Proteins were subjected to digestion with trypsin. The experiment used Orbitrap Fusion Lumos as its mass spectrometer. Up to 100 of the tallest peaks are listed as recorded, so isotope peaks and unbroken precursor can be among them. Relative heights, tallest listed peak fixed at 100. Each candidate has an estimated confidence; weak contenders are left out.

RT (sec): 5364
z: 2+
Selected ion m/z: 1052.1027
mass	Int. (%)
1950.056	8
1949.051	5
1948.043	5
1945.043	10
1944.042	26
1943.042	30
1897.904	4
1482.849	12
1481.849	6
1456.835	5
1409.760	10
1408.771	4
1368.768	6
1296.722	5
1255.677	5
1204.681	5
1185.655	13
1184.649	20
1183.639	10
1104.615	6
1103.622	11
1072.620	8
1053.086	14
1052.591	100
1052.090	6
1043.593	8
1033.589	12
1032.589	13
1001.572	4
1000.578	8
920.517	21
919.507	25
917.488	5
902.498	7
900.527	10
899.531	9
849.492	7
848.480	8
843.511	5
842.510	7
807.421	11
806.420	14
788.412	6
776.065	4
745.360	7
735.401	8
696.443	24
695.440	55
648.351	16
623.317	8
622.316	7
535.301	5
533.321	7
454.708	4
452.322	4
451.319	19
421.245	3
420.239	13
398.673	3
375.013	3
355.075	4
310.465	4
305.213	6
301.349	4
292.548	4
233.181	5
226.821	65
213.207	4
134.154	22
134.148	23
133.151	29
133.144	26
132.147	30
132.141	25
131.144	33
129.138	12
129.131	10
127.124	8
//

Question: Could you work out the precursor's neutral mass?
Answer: With 1.00728 as the proton mass, (m/z − 1.00728) × 2 = 2102.191 Da.

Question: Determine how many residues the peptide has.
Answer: Residues: 14.

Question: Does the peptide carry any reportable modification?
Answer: Yes, the peptide carries a TMTpro tag on the N-terminus and a TMTpro tag on K14.

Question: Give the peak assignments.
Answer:
ion	m/z
tag reporter	127.124
tag reporter	129.131
tag reporter	129.138
tag reporter	131.144
tag reporter	132.141
tag reporter	132.147
tag reporter	133.144
tag reporter	133.151
tag reporter	134.148
tag reporter	134.154
cleaved tag	305.213
b1	420.239
b1 iso1	421.245
y1	451.319
y1 iso1	452.322
b2	533.321
b3	648.351
y3	695.440
y3 iso1	696.443
b5-H2O	788.412
b5	806.420
b5 iso1	807.421
y4	842.510
y4 iso1	843.511
y5	899.531
b6	919.507
b6 iso1	920.517
y6	1000.578
b7	1032.589
b7 iso1	1033.589
parent-NH3^2	1043.593
b8	1103.622
b9	1204.681
b11	1408.771

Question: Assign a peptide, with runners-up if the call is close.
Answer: (tmtpro)-DLDGTILATGFPFK(tmtpro)
Assignment confidence: 99%
Probable co-eluting peptide: (tmtpro)-AMDLLAPGIGEIIGGSQR (2+), giving b3 622.316, b4 735.401, b5 848.480, y12 1183.639